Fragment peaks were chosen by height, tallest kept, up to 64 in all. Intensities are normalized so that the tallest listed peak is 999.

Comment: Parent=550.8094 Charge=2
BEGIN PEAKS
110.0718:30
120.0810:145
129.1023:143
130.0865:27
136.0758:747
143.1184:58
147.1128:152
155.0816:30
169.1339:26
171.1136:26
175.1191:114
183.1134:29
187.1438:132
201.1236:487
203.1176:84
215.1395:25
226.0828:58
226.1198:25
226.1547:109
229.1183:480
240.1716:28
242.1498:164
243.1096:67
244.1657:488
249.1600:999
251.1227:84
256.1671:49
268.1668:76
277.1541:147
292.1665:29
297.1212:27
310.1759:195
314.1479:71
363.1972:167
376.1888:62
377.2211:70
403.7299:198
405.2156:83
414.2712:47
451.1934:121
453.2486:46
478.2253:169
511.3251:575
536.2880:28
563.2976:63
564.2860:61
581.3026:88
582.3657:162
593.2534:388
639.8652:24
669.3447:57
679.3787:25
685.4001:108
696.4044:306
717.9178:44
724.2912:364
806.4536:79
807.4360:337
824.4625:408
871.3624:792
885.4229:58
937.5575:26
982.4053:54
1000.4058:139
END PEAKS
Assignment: YIQNAPGLPK
How sure: confident, 99%
Chemical formula: C51H81N13O14
Monoisotopic mass: 1099.6026 Da
Precursor error: +1.5 ppm
Share of listed intensity explained: 52%
Bond coverage: 8 of 9
Protein: Acetyl-coenzyme A synthetase, cytoplasmic (ACSS2, Q9NR19)
Stretches of unproven order: G7-L8
Peak labels: 129.1023 [y(1)-H2O] | 130.0865 [y(1)-NH3] | 136.0758 [immonium Y] | 143.1184 [internal-GL-CO] | 147.1128 [y(1)] | 155.0816 [internal-PG] | 171.1136 [internal-GL] | 226.1198 [internal-APG] | 226.1547 [y(2)-H2O] | 242.1498 [internal-IQ] | 243.1096 [internal-QN] | 244.1657 [y(2)] | 249.1600 [a(2)] | 256.1671 [y(5)++] | 268.1668 [internal-PGL] | 277.1541 [b(2)] | 314.1479 [internal-QNA] | 377.2211 [a(3)] | 405.2156 [b(3)] | 414.2712 [y(4)] | 511.3251 [y(5)] | 582.3657 [y(6)] | 679.3787 [y(7)-NH3] | 696.4044 [y(7)] | 807.4360 [y(8)-NH3] | 824.4625 [y(8)] | 937.5575 [y(9)]

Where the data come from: The sample was sourced from Homo sapiens. The peptide ions were fragmented by HCD.